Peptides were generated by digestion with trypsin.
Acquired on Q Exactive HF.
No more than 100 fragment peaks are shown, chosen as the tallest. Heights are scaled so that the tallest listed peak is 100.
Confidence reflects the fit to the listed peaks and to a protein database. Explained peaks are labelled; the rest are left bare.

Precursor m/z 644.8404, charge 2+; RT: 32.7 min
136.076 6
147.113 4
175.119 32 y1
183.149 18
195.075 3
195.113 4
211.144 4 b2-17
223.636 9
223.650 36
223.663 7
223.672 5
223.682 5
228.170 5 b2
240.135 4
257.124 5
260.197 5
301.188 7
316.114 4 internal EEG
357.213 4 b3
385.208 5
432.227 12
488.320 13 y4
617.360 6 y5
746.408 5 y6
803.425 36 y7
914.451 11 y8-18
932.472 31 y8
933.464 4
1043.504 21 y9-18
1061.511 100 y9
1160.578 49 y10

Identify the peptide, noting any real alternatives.
KVEEGEETIVR
Estimated confidence: secure

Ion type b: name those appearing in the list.
b2 and b3.

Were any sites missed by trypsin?
1, located after K1.

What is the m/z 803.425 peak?
m/z: 803.425 | Ion: y7 | Description: the last 7 residues (GEETIVR), charge 1+